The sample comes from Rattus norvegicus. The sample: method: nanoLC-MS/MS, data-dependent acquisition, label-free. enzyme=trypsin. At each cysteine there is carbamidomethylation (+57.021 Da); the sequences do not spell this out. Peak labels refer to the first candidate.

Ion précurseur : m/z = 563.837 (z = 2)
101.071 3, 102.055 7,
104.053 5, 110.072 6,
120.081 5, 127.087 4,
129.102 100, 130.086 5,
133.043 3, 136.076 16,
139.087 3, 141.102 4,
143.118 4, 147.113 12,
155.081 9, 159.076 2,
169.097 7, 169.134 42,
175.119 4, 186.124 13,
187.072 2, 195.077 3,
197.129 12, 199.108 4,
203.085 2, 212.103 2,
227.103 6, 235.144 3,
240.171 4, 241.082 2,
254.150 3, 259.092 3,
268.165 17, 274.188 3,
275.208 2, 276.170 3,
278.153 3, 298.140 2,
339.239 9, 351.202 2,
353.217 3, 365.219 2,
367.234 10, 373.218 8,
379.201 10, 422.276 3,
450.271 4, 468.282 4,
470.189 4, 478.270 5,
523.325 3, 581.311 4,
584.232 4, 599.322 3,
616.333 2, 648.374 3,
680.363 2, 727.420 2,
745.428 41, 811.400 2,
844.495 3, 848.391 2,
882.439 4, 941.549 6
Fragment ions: 147.113 y1+ +K, 278.153 y2+ +M, 379.201 y3+ +T, 478.270 y4+ +V, 648.374 y6+ +GL, 745.428 y7+ +P, 373.218 y7++, 844.495 y8+ +V, 941.549 y9+ +P, 186.124 b2+ +GK, 129.102 y1-H2O+, 130.086 y1-NH3+, 727.420 y7-H2O+, 169.097 b2-NH3+, 365.219 b4-NH3+, 254.150 internal VPG, 268.165 internal PGL, 351.202 internal PVPG, 367.234 internal VPGL, 422.276 internal KPVP, 468.282 internal PGLVT, 599.322 internal PGLVTM, 104.053 imm. M
Assignment: GKPVPGLVTMK - 99%
Formula: C51H91N13O13S | Monoisotopic mass: 1125.6580 Da | Share of listed intensity explained: 57% | Precursor neutral mass: 1125.659 Da